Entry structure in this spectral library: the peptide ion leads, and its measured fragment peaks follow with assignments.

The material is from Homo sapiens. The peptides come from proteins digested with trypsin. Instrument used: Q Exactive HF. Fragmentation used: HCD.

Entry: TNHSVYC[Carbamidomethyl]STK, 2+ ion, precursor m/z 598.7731
129.102 100 y1-H2O
130.086 7 y1-NH3
136.076 10 imm Y
141.102 18
147.113 15 y1
159.092 23
169.097 23
175.119 11
178.053 10
200.139 14
205.560 7
226.118 4
226.155 4
240.134 4
244.165 20
248.161 4 y2
272.171 6
298.139 11
304.015 6
311.172 4
315.202 4
327.145 6
335.193 6 y3
347.117 6
353.157 7 b3
369.176 10
371.156 4
382.207 6
441.220 8
482.221 9 y8-H2O++
491.226 19 y8++
495.221 7 y4
497.773 9
498.274 26
498.775 49
505.235 4
578.278 5
581.251 5
589.761 13 precursor-H2O++
590.260 17 precursor-NH3++
625.366 8
626.369 15
627.371 19
658.286 9 y5
665.311 12
681.347 5
697.405 6
698.410 10
751.379 4
752.382 8
757.354 7 y6
778.395 9
826.450 8
827.451 14
844.386 21 y7
849.432 23
897.486 5
898.489 13
899.491 13
981.445 5 y8
994.542 5
995.541 20
996.544 36
1009.461 8
Reliability: 0.99

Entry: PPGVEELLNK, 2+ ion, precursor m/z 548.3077
120.081 18
126.055 10
129.102 93 y1-H2O
130.065 6
130.086 26 y1-NH3
132.081 9
141.102 51
147.113 45 y1
155.081 22 internal PG
159.092 12
167.118 6 a2
171.113 9
175.119 14
187.087 18
195.113 8 b2
199.108 8
209.092 13
226.119 42
226.155 7
243.145 6 y2-H2O
244.129 25 y2-NH3
252.134 7 b3
254.150 13 internal PGV
261.156 55 y2
263.069 9
272.176 25
300.171 13 y5-NH3++
323.207 10 a4
351.203 23 b4
372.176 6 internal EEL
374.239 14 y3
378.096 14
383.192 14 internal PGVE
398.703 14
451.229 7
480.245 19 b5
487.324 12 y4
491.266 8 y9-NH3++
499.779 90 y9++
512.235 14 internal PGVEE
539.794 7 precursor-NH3++
581.294 6 a6
597.325 7
598.298 17
609.287 37 b6
616.366 10 y5
625.319 19 internal PGVEEL
694.377 22 a7
699.346 20
710.412 6
722.372 53 b7
738.404 11
745.408 18 y6
778.391 6
779.377 6
796.398 100
807.461 19 a8
835.457 30 b8
844.478 9 y7
853.429 6
901.498 34 y8
949.498 10 b9
950.485 17
998.551 49 y9
Reliability: 0.99